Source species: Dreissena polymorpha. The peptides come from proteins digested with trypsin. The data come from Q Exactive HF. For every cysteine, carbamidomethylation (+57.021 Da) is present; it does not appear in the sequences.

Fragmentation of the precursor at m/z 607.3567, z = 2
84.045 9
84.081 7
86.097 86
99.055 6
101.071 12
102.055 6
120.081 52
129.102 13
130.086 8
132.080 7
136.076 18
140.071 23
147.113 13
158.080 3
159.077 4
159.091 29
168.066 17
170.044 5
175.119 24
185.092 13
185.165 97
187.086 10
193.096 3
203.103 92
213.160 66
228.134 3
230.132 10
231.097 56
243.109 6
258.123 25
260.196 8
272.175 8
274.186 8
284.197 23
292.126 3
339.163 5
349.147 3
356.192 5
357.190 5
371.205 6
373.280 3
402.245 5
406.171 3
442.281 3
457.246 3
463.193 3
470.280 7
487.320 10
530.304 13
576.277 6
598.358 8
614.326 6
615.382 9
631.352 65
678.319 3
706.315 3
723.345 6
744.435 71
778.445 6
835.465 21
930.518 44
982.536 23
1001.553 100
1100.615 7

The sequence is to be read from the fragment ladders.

Taking the precursor at m/z 607.3567 with its charge of 2+, we get a neutral mass of 1212.699 Da.

y series, read from the C-terminus, beginning at water plus a proton (19.018):
y1 175.119: +156.101 = R
y2 274.186: +99.067 = V
y3 402.245: +128.059 = Q
y4 530.304: +128.059 = Q
y5 631.352: +101.048 = T
y6 744.435: +113.083 = L/I
y7 930.518: +186.083 = W
y8 1001.553: +71.035 = A
y9 1100.615: +99.062 = V
Gap between the last y ion and the whole peptide (MH+): 113.09 = L/I

For the b series, read from the N-terminus and start from a proton (1.007):
b2 213.160: +212.153 = possibly L/I + V (order not shown)
b3 284.197: +71.037 = A
b4 470.280: +186.083 = W

Match: IVAWLTQQVR, calculated mass 1212.698 Da. Note that the steps do not separate L from I.

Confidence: 0.99
Peak identities: 175.12: y1, 274.19: y2, 402.25: y3, 530.30: y4, 631.35: y5, 744.44: y6, 930.52: y7, 1001.55: y8, 1100.62: y9, 213.16: b2, 284.20: b3, 470.28: b4, 614.33: y5-NH3, 457.25: y7-NH3++, 185.17: a2, 442.28: a4, 228.13: QV internal, 258.12: AW internal, 356.19: QQV internal, 357.19: VAW internal, 371.21: AWL internal, 84.05: imm Q-NH3, 86.10: imm L/I, 101.07: imm Q, 159.09: imm W
Probable co-eluting peptide: TEFGYQNLLK, charge 2, m/z 606.82; its peaks: 147.11: y1, 231.10: b2, 260.20: y2, 373.28: y3, 487.32: y4, 615.38: y5, 778.45: y6, 835.47: y7, 982.54: y8